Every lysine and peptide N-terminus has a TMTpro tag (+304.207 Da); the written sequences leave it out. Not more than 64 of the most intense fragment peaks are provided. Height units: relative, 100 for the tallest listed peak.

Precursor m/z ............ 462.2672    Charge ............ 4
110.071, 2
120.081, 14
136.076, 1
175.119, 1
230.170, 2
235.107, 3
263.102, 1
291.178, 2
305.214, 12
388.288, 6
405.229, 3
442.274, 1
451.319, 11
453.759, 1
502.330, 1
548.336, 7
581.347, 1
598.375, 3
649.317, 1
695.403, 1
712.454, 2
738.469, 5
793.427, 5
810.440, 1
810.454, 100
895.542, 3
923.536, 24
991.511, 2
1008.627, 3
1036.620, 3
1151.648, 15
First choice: HRPDLIDFD[Dehydrated]K
Confidence: high
Lower-ranked matches: none in contention
Monoisotopic mass: 1845.0394 Da | Error: +0.2 ppm | Share of listed intensity explained: 89% | Cleavages seen: 8 of 9 | Order not fixed by the main ion series: P3-D4
What each peak is:
- immonium H, 110.07
- immonium F, 120.08
- int DF-CO, 235.11
- int DF, 263.10
- b2-NH3++, 291.18
- tag ion, 305.21
- b1, 442.27
- y1, 451.32
- b5-NH3++, 453.76
- y2, 548.34
- b2-NH3, 581.35
- b2, 598.38
- y3, 695.40
- b4-NH3, 793.43
- b4, 810.45
- a5, 895.54
- b5, 923.54
- a6, 1008.63
- b6, 1036.62
- b7, 1151.65

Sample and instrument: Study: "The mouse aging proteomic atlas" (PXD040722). Sampled organism(s): Mus musculus. Proteolysis: trypsin. The mass spectrometer was Orbitrap Fusion Lumos.